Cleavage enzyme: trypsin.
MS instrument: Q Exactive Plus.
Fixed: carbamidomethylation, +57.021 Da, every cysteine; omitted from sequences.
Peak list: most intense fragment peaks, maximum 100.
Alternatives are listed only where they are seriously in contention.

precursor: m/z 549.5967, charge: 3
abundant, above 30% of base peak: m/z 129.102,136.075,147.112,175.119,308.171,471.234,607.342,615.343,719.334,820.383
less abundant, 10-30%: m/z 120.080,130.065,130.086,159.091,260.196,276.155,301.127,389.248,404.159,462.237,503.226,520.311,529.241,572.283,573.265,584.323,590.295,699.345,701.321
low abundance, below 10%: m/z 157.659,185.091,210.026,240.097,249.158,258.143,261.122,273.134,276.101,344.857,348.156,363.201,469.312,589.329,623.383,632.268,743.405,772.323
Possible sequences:
- AVHYLDQTEQWEK (very strong, 99%)
Calculated mass: 1645.7736 Da | Error: -3.3 ppm | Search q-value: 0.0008 | Precursor neutral mass: 1645.768 Da | Termini: one end was not made by the enzyme | Order not shown by the fragments: A1-H3
Peak labels:
| m/z | ion |
|---|---|
| 147.112 | y1 +K |
| 276.155 | y2 +E |
| 462.237 | y3 +W |
| 590.295 | y4 +Q |
| 719.334 | y5 +E |
| 820.383 | y6 +T |
| 308.171 | b3 +AVH |
| 471.234 | b4 +Y |
| 584.323 | b5 +L |
| 699.345 | b6 +D |
| 129.102 | y1-H2O |
| 130.086 | y1-NH3 |
| 258.143 | y2-H2O |
| 572.283 | y4-H2O |
| 573.265 | y4-NH3 |
| 701.321 | y5-H2O |
| 273.134 | internal HY-CO |
| 301.127 | internal HY |
| 529.241 | internal HYLD |
| 136.075 | imm(Y) |
| 159.091 | imm(W) |